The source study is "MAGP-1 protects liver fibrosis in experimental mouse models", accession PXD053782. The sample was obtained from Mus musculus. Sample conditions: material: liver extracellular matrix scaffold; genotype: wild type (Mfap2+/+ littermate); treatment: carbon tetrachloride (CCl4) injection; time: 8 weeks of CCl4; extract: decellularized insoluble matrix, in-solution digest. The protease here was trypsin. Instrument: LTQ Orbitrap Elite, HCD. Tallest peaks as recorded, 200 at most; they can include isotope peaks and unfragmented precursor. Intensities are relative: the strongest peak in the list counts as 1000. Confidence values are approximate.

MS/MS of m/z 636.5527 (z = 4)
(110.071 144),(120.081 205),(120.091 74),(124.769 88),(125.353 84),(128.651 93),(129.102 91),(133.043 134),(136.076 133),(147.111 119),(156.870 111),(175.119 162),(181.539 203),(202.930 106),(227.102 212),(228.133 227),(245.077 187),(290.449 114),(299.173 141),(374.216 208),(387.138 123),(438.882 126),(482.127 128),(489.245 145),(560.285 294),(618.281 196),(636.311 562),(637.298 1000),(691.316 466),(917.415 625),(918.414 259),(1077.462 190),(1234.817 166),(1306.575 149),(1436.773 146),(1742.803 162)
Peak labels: 175.119 [y1 +R] | 374.216 [y3 +QA] | 489.245 [y4 +D] | 560.285 [y5 +A] | 691.316 [y6 +M] | 917.415 [y8 +PE] | 1077.462 [y9 +C(cam)] | 228.133 [b2 +VQ] | 227.102 [int(PE)] | 245.077 [int(DE)] | 299.173 [int(IGQ)] | 133.043 [imm. C(cam)] | 918.414 [y8 isotope]
ID: VQQEIDEVIGQVQC(cam)PEMADQAR (probable, 90%)
Elemental formula: C104H171N31O39S2; Theoretical neutral mass: 2542.1792 Da; Bond coverage: 8 of 21; Source protein: Cytochrome P450 (Cyp2d22, Q9JKY7); Observed mass: 2542.182 Da